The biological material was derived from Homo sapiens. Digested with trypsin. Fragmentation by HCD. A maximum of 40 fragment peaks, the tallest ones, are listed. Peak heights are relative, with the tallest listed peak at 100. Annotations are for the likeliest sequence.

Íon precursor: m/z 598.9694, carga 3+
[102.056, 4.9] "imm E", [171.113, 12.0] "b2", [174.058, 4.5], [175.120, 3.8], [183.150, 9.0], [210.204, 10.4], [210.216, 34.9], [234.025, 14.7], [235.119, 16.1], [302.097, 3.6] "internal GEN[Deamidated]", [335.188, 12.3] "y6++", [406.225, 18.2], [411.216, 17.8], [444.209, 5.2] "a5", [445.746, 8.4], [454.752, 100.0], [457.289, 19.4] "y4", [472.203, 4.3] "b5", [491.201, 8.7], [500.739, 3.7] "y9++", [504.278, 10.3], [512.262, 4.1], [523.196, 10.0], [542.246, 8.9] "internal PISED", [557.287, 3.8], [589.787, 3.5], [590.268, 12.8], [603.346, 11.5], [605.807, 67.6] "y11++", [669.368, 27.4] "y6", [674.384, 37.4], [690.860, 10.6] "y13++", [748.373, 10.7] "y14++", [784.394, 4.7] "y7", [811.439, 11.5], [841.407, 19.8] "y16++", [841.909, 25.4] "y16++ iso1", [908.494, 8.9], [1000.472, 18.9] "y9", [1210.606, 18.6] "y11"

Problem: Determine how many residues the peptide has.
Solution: It contains 17 residues.

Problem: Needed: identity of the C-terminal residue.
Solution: K, that is, lysine.

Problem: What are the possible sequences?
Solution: LGEN[Deamidated]GLPISEDPDGPRK (almost certain, 99%)

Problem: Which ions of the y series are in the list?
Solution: y4, y6, y7, y9, y11, y13, y14 and y16.

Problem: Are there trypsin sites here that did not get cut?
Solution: Yes: after R16 (1 in all).

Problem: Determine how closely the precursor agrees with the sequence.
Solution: Expected m/z 598.9671; deviation +3.8 ppm.